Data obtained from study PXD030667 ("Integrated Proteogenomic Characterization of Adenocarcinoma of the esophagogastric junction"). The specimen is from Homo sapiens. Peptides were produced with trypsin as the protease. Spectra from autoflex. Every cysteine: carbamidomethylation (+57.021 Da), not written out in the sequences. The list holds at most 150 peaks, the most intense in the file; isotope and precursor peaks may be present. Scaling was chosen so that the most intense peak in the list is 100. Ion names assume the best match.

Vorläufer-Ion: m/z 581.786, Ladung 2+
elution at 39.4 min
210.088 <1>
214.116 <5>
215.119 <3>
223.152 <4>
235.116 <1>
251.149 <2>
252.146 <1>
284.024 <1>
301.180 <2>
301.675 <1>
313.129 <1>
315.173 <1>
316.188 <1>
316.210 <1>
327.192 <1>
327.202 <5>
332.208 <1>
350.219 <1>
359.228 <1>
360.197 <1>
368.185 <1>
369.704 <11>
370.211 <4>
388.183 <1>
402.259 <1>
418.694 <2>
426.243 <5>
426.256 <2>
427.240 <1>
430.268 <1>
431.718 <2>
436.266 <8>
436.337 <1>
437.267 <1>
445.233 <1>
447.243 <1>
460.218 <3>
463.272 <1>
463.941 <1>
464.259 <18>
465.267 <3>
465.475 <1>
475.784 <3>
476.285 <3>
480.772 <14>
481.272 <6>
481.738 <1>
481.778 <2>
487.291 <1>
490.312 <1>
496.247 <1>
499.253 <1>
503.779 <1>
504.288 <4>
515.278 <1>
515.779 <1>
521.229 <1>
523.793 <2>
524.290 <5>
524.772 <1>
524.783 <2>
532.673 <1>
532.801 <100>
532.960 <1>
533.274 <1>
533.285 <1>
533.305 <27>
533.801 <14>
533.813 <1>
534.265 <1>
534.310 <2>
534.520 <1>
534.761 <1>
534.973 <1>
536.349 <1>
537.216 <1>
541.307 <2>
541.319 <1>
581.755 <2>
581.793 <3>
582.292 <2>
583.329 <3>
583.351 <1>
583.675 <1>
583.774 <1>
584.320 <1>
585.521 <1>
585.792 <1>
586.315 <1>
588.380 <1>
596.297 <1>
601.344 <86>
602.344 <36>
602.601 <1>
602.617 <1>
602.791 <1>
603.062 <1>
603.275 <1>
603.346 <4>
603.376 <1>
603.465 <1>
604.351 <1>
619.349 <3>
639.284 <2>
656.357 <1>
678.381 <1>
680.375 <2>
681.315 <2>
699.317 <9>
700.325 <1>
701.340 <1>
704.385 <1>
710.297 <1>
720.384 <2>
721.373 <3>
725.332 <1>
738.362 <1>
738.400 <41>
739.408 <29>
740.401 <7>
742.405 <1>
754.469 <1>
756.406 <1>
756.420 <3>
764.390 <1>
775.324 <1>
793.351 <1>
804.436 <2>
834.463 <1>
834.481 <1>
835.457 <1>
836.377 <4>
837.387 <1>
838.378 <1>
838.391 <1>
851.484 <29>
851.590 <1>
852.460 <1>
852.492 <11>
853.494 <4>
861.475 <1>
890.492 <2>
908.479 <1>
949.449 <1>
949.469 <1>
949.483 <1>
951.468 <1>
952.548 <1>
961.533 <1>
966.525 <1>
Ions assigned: y5 at 699.317 | y6 +H at 836.377 | y6++ at 418.694 | y7 +I at 949.469 | y8++ +V at 524.772 | b2 +NV at 214.116 | b3 +I at 327.202 | b4 +H at 464.259 | y4-H3PO4 at 504.288 | y5-H3PO4 at 601.344 | y5-H2O at 681.315 | y5-H3PO4++ at 301.180 | y6-H3PO4 at 738.400 | y6-H3PO4++ at 369.704 | y7-H3PO4 at 851.484 | y7-H3PO4++ at 426.243 | y8-H3PO4++ at 475.784 | b7-NH3 at 804.436 | b8-H3PO4 at 890.492 | a4 at 436.266 | p-H3PO4++ at 532.801 | p++ at 581.793 | internal-IH-CO at 223.152 | internal-HP at 235.116 | internal-IH at 251.149 | internal-VIH at 350.219 | a4 M+1 at 437.267 | b4 M+1 at 465.267 | y8-H3PO4++ M+1 at 476.285 | p++ M+1 at 582.292 | y5-H3PO4 M+1 at 602.344 | y5 M+1 at 700.325 | y6-H3PO4 M+1 at 739.408 | y6 M+1 at 837.387 | y7-H3PO4 M+1 at 852.492 | y7-H3PO4 M+2 at 853.494
Peptide call: NVIHPFLS[Phospho]R (secure)
Calculated monoisotopic mass: 1161.5696 Da | Matched intensity: 69% | Bond coverage: 4 of 8 | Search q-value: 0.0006 | Protein match: Valine--tRNA ligase (VARS1, P26640) | Protein positions: 563-571 | Neutral mass: 1161.557 Da